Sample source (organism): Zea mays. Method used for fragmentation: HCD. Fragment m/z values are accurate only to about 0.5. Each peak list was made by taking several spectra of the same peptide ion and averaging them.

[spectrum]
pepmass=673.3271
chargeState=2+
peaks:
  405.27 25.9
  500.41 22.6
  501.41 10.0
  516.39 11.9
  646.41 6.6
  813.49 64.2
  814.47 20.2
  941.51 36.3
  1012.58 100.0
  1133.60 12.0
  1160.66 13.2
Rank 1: WFAQAELMHGR
Estimated confidence: 90%
Also possible: n/a
PTMs: none
Molecular formula: C61H88N18O15S
Monoisotopic mass: 1344.6397 Da
Bond coverage: 4 of 10
What each peak is:
| m/z | ion |
|---|---|
| 405.27 | b3 |
| 500.41 | y4 |
| 501.41 | y4 M+1 |
| 516.39 | b4-NH3 |
| 813.49 | y7 |
| 814.47 | y7 M+1 |
| 941.51 | y8 |
| 1012.58 | y9 |